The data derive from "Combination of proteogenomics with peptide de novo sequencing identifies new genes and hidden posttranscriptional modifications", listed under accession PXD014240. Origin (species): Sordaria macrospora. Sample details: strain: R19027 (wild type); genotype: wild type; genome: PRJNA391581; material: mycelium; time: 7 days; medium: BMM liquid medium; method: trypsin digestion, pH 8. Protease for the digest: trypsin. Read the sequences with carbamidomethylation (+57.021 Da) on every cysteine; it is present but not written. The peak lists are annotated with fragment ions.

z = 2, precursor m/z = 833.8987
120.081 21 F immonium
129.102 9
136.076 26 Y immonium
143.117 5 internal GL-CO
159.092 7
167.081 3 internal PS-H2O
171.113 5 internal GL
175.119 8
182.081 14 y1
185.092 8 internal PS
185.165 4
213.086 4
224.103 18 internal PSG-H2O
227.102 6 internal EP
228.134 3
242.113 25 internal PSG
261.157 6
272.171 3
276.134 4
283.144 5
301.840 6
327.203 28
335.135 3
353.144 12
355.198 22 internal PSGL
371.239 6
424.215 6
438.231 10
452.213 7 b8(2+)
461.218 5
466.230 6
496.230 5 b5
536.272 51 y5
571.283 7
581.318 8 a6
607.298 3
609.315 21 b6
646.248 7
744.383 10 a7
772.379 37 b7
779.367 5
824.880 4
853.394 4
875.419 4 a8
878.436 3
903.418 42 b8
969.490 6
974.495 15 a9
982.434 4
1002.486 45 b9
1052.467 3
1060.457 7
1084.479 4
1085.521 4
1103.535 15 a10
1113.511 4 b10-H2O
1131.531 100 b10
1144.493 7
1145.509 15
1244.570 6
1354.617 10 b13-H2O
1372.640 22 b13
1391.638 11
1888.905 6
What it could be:
* HGGPFLYMVEPSGLY (almost certain, 99%)
Chemical formula: C79H111N17O21S
Theoretical neutral mass: 1665.7861 Da
Precursor mass error: -2.0 ppm
Explained intensity: 69%
Neutral mass: 1665.783 Da
Order not fixed by the main ion series: H1-F5, P11-G13